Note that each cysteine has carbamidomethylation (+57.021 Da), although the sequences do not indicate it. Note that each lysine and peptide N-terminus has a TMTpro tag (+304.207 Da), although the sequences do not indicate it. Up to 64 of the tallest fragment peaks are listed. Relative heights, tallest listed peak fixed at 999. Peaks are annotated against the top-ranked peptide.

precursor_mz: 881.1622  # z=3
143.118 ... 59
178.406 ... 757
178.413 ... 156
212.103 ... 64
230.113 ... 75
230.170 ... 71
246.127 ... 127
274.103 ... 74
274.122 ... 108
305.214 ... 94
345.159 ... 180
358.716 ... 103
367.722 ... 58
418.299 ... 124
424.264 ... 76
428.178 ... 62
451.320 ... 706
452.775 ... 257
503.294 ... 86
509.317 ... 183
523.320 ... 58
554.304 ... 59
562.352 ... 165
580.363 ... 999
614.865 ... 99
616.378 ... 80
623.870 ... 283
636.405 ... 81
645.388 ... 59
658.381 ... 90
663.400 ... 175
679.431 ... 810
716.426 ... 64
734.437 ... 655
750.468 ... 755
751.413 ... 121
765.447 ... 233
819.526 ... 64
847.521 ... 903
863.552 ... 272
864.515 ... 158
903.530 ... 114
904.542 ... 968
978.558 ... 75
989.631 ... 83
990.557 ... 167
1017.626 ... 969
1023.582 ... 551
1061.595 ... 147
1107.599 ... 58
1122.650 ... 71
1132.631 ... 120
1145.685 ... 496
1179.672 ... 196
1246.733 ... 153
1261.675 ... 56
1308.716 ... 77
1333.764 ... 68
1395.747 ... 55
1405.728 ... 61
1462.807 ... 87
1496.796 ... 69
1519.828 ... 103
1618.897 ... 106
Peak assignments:
y1	451.320
y2	580.363
y3	679.431
y4	750.468
y5	863.552
y6	1023.582
y7	1122.650
y8	1179.672
y9	1308.716
y10	1395.747
y11	1496.796
b1	418.299
b3	562.352
b4	663.400
b5	734.437
b6	847.521
b7	904.542
b8	1017.626
b9	1145.685
b10	1246.733
b11	1333.764
b12	1462.807
b13	1519.828
b14	1618.897
y6-H2O++	503.294
b4-H2O	645.388
b5-H2O	716.426
a6	819.526
a8	989.631
internal QT-H2O	212.103
internal QT	230.113
internal CL-CO	246.127
internal SEG	274.103
internal CL	274.122
internal CLA	345.159
cleaved tag	305.214
Candidate: LGSTAIGIQTSEGVCLAVEK, 99%
Cleavages seen: 18 of 19; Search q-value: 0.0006; Source protein: Proteasome subunit alpha type-5 (PSMA5, P28066); Neutral mass: 2640.465 Da; Stretches of unproven order: G2-S3

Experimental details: Sample species: Homo sapiens. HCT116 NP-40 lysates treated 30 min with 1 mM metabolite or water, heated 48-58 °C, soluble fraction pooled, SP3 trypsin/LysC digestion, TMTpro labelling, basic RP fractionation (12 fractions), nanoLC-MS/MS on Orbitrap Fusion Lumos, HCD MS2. Experimental condition: strain: HCT116; material: cell lysate; extract: soluble fraction after 48-58 °C heat gradient; multiplexed treatments: water control, O-acetyl-ADP-ribose, ADP-ribose, nicotinamide, NAD, AMP (1 mM each). Digestion of the proteins employed trypsin. The spectra come from Orbitrap Fusion Lumos, and fragmentation was by HCD.